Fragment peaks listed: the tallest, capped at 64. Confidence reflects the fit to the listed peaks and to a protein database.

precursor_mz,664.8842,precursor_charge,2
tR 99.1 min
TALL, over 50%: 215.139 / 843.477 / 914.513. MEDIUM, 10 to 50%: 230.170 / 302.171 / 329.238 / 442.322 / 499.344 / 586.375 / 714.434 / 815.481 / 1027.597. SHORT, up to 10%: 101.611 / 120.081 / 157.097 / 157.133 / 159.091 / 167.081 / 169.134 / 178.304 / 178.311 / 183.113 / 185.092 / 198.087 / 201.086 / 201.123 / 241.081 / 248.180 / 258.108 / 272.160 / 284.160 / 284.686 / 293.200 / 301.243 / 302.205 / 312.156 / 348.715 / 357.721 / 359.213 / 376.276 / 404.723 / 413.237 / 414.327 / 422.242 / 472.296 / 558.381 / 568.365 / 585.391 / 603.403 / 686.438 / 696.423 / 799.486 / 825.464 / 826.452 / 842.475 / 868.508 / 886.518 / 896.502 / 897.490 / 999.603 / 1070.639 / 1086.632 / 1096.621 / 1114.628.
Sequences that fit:
- [TMT6plex]-VLGSQEALSPV (0.99)
Molecular formula: C56[13C]4H102N13[15N]O19
Mass error: -0.9 ppm
Share of listed intensity explained: 87%
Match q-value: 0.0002
Protein: Amine oxidase [flavin-containing] A (Maoa, Q64133)
Location: 380-390
Taxon: Mus musculus
Cleavage: one end was not made by the enzyme
Residues whose order the peaks leave open: P10-V11
Fragment matches:
  215.139 y2 +PV
  302.171 y3 +S
  329.238 b1 +[TMT6plex]-V
  442.322 b2 +L
  499.344 b3 +G
  586.375 b4 +S
  714.434 b5 +Q
  843.477 b6 +E
  914.513 b7 +A
  1027.597 b8 +L
  1114.628 b9 +S
  284.160 y3-18
  568.365 b4-18
  696.423 b5-18
  825.464 b6-18
  826.452 b6-17
  896.502 b7-18
  897.490 b7-17
  1096.621 b9-18
  301.243 a1
  414.327 a2
  558.381 a4
  686.438 a5
  815.481 a6
  886.518 a7
  999.603 a8
  1086.632 a9
  157.097 internal SP-28
  167.081 internal SP-18
  183.113 internal LS-18
  185.092 internal SP
  201.086 internal EA
  201.123 internal LS
  258.108 internal QE
  272.160 internal ALS
  230.170 cleaved tag

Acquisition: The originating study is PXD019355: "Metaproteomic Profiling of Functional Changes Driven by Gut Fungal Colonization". Sample: Mus musculus. Sample details: material: jejunal tissue. Protease used: trypsin. The fragmentation method was HCD, and the measurements were made on Orbitrap Fusion Lumos.